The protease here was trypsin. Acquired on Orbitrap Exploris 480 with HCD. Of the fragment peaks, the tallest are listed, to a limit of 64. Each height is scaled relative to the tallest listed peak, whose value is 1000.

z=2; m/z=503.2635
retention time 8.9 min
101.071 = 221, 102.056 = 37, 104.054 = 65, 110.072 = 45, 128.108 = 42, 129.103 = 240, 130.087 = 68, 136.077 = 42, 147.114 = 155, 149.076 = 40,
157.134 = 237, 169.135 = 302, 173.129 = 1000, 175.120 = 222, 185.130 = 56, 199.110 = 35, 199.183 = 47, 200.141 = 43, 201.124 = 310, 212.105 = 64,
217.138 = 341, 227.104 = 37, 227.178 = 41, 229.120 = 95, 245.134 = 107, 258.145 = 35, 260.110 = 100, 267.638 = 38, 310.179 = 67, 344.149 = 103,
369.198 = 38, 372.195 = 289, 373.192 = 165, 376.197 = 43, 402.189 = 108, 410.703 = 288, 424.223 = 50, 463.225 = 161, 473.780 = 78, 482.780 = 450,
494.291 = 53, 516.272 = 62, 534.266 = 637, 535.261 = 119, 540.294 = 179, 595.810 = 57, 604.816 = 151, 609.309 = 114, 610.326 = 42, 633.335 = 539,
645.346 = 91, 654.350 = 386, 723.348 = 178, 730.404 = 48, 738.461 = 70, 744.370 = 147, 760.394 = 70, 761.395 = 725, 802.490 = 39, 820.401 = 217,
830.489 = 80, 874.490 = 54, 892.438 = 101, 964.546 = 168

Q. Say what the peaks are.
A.
* 101.071 = immonium Q
* 104.054 = immonium M
* 175.120 = y_1
* 217.138 = a_2
* 245.134 = b_2
* 258.145 = internal VAS
* 267.638 = y_5²⁺
* 372.195 = y_7-H2O²⁺
* 373.192 = b_3
* 376.197 = y_3
* 463.225 = y_4
* 534.266 = y_5
* 633.335 = y_6
* 744.370 = b_7
* 761.395 = y_7
* 892.438 = y_8

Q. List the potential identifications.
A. LMQVASNSR
Est. probability: 99%

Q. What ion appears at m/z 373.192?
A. m/z 373.192 corresponds to b_3, i.e. the first 3 residues (LMQ), charge 1+.

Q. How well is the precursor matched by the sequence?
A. Compared with the calculated m/z (503.2609), the error amounts to +5.1 ppm.

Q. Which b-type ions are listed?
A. b2, b3 and b7.